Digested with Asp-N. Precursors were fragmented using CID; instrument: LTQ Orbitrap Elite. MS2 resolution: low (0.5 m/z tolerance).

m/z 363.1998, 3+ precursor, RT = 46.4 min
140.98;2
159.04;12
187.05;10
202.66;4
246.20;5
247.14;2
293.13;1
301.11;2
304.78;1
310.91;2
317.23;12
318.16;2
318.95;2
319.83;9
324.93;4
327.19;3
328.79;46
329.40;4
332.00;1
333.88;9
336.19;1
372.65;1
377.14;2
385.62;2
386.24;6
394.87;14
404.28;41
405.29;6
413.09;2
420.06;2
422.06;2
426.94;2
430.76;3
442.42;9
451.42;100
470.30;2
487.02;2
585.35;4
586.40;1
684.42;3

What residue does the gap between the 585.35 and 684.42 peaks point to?
Spacing 99.07 -> valine (V), residue mass 99.07.

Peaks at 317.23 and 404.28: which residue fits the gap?
The residue mass of serine (S) is 87.03, which matches the gap of 87.05.

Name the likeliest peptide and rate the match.
DALREVSAAR (99%)

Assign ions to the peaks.
ion	m/z
y2	246.20
y3	317.23
y4	404.28
y4^2+	202.66
y7^2+	394.87
y8^2+	451.42
b2	187.05
b5	585.35
b6	684.42
y8-H2O^2+	442.42
b6-H2O^2+	333.88
a2 or y3^2+	159.04
y4 iso1	405.29
b5 iso1	586.40